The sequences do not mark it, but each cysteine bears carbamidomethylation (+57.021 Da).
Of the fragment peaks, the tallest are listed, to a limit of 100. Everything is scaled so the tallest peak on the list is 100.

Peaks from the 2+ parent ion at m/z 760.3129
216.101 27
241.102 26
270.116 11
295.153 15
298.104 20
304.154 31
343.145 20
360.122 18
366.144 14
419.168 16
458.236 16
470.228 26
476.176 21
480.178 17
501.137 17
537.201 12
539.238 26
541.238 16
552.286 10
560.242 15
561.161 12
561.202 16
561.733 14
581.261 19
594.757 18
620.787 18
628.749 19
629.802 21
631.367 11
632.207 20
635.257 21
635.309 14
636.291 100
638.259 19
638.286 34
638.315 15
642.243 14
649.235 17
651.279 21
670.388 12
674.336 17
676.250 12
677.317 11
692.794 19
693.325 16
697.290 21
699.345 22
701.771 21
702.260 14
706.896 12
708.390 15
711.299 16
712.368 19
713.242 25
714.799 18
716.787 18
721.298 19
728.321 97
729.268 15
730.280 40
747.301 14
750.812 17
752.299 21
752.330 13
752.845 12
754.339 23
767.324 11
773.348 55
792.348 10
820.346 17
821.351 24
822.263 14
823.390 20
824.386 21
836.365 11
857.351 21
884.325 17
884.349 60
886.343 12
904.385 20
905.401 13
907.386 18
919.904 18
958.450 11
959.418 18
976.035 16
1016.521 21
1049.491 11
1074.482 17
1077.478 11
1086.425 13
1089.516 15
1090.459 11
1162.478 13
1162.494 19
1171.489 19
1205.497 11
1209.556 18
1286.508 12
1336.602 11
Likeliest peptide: AM[Oxidation]NNNWHPGCFR
Assignment confidence: probable
Next best: none found
Modifications: oxidation on M2
Chemical formula: C64H90N22O18S2
Precursor mass error: -8.7 ppm
Bond coverage: 5 of 11
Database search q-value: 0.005
Source protein: LIM and senescent cell antigen-like-containing domain protein 2 (LIMS2, Q7Z4I7)
Position in protein: 90-101
Organism: Homo sapiens
Peak labels: y4 539.238, y5 636.291, y6 773.348, y7 959.418, y10 2+ 651.279, b5 561.202, b6 747.301, b7 884.349, b6-H2O 729.268, b7-CH4SO 820.346, parent-CH4SO 2+ 728.321

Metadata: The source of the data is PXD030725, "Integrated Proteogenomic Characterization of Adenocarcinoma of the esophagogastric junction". Species: Homo sapiens. Conditions of this sample: material: esophagogastric junction tissue. The digestion used trypsin. MS/MS acquired on autoflex.